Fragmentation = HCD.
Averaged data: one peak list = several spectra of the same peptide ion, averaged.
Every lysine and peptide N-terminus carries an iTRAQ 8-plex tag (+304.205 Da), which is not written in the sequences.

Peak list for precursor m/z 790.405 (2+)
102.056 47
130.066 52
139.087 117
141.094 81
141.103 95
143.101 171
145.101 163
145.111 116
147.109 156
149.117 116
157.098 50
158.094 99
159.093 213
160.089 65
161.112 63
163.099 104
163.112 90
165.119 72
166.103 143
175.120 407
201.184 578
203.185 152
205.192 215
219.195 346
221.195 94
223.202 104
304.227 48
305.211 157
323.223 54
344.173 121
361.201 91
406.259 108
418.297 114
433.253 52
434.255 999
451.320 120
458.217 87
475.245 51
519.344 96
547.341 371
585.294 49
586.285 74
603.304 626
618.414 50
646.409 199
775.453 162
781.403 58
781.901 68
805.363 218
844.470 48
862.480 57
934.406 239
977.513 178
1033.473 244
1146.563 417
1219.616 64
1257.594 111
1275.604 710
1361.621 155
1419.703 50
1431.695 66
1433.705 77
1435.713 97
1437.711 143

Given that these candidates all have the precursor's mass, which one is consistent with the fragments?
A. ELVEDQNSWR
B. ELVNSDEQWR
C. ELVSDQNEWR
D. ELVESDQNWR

It is D, ELVESDQNWR. b and y ion matches: 11 for A, 9 for B, 9 for C and 15 for D.

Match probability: 99%
Marked peaks:
102.056: imm E
158.094: y1-NH3
159.093: imm W
175.120: y1
305.211: cleaved tag
344.173: y2-NH3
361.201: y2
406.259: a1
434.255: b1
458.217: y3-NH3
475.245: y3
519.344: a2
547.341: b2
585.294: y4-H2O
586.285: y4-NH3
603.304: y4
618.414: a3
646.409: b3
775.453: b4
781.403: parent-H2O^2
781.901: parent-NH3^2
805.363: y6
844.470: b5-H2O
862.480: b5
934.406: y7
977.513: b6
1033.473: y8
1146.563: y9
1219.616: b8